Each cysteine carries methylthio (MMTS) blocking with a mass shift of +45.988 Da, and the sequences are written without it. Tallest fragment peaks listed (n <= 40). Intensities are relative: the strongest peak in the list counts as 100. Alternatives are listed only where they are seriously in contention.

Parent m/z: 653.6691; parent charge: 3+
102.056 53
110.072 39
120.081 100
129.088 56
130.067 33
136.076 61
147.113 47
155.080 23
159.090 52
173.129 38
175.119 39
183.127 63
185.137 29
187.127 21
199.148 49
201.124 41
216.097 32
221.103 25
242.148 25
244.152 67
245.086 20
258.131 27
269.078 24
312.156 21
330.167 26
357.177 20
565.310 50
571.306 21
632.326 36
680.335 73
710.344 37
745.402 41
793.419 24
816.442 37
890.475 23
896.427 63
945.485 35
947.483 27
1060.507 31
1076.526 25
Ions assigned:
y1 147.113
y5 632.326
y6 745.402
y7 816.442
y8 945.485
y9 1060.507
b2 201.124
b3 330.167
b5 571.306
y2-NH3²⁺ 130.067
b3-H2O 312.156
a2 173.129
int(QLD) 357.177
imm E 102.056
Peptide call: ISELQSQLDEALNELEK, near certain
Mods: none
Chemical formula: C83H139N21O33
Intensity explained: 31%
Bonds covered: 9 of 16
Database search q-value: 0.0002
Source protein: Nucleoprotein TPR (TPR, A0A8V0ZIK0)
Protein positions: 662-678
Neutral mass: 1957.985 Da
Order not fixed by the main ion series: I1-S2, L4-Q5, S6-L8, N13-E16
Probably mixed in: LISDVWGIEGPIDAAFTR (3+), giving y1 175.119, y5 565.310, y6 680.335, y7 793.419, y8 890.475, y10 1076.526

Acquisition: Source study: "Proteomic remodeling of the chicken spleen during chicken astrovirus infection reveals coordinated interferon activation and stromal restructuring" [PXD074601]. Sampled organism(s): Gallus gallus. Recorded for this sample: strain: specific-pathogen-free White Leghorn; material: spleen; time: 4 days post-infection. The protease here was trypsin. Analysis was carried out on Q Exactive.